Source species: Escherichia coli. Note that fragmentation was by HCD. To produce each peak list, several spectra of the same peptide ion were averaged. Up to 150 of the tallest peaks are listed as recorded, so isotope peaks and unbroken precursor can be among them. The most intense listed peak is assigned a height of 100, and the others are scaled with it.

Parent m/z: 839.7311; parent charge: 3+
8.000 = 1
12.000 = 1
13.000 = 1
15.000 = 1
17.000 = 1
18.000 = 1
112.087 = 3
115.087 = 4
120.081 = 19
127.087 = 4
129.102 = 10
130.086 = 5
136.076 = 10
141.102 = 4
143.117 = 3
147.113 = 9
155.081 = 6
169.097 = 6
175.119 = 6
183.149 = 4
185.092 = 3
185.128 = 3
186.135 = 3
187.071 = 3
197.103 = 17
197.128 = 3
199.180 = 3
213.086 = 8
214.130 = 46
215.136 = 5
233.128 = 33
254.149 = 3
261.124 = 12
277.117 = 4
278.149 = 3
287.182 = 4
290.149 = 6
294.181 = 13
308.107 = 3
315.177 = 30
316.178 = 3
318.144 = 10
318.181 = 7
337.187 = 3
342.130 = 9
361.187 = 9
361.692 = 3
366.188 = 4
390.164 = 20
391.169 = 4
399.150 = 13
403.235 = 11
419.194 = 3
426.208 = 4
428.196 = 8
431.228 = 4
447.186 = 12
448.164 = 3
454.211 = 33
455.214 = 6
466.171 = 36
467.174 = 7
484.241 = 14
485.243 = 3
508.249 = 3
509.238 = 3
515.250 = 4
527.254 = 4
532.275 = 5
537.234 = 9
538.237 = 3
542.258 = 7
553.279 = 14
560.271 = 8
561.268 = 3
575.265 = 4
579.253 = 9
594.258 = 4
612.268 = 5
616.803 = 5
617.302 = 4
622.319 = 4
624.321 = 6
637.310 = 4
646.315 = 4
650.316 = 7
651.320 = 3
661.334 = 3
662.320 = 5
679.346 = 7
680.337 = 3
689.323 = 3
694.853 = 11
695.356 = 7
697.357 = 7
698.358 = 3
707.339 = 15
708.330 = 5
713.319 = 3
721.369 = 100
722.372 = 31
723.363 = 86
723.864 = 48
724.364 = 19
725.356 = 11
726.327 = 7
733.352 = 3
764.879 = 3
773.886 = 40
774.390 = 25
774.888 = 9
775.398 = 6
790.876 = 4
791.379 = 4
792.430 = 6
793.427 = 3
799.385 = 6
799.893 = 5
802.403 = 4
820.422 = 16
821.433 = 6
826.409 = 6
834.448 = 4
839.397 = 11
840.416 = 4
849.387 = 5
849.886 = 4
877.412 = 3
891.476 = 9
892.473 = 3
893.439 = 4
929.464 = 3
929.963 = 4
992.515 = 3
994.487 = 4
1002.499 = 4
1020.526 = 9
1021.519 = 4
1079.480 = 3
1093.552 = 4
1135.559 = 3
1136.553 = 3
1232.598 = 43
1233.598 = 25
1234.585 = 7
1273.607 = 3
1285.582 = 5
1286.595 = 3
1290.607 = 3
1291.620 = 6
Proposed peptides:
#1 LGPYEFIC[Trioxidation]TGRPDEGIPAVC[Carbamidomethyl]FK (prob. 99%)
Modifications: trioxidation on C8 and carbamidomethylation on C20
Molecular formula: C112H169N27O35S2
Explained intensity: 80%
Order not fixed by the main ion series: L1-Y4, P12-D13
Peak identities: 112.087 (immonium R-NH3); 120.081 (immonium F); 127.087 (int GP-CO); 129.102 (y1-H2O); 130.086 (y1-NH3); 136.076 (immonium Y); 141.102 (int PA-CO); 143.117 (a2); 147.113 (y1); 155.081 (int GP); 169.097 (int PA); 185.092 (int PD-CO); 186.135 (int GR-CO); 187.071 (int EG); 213.086 (int PD); 214.130 (int GR); 215.136 (int GR 13C); 233.128 (int PY-CO); 261.124 (int PY); 277.117 (int EF); 294.181 (y2); 308.107 (int C[Carbamidomethyl]F); 315.177 (int TGR); 316.178 (int TGR 13C); 318.144 (int GPY); 342.130 (int PDE); 361.187 (y6^2); 361.692 (y6^2 13C); 390.164 (int PYE); 391.169 (int PYE 13C); 399.150 (int PDEG); 403.235 (a4); 426.208 (int GRPD); 428.196 (int PAVC[Carbamidomethyl]); 431.228 (b4); 447.186 (int GPYE); 454.211 (y3); 455.214 (y3 13C); 466.171 (int C[Trioxidation]TGR); 467.174 (int C[Trioxidation]TGR 13C); 532.275 (a5); 537.234 (int PYEF); 538.237 (int PYEF 13C); 542.258 (b5-H2O); 553.279 (y4); 560.271 (b5); 561.268 (b5 13C); 575.265 (int PAVC[Carbamidomethyl]F); 616.803 (y11^2); 617.302 (y11^2 13C); 624.321 (y5); 650.316 (int PYEFI); 651.320 (int PYEFI 13C); 679.346 (a6); 680.337 (a6 13C); 689.323 (b6-H2O); 694.853 (y12^2); 695.356 (y12^2 13C); 707.339 (b6); 708.330 (b6 13C); 721.369 (y6); 722.372 (y6 13C); 723.363 (y13^2); 723.864 (y13^2 13C); 724.364 (y13^2 13C2); 764.879 (y14-H2O^2); 773.886 (y14^2); 774.390 (y14^2 13C); 774.888 (y14^2 13C2); 775.398 (y14^2 13C3); 792.430 (a7); 793.427 (a7 13C); 820.422 (b7); 821.433 (b7 13C); 834.448 (y7); 849.387 (y15^2); 849.886 (y15^2 13C); 891.476 (y8); 892.473 (y8 13C); 1002.499 (y9-H2O); 1020.526 (y9); 1021.519 (y9 13C); 1232.598 (y11); 1233.598 (y11 13C); 1234.585 (y11 13C2); 1285.582 (b11); 1286.595 (b11 13C)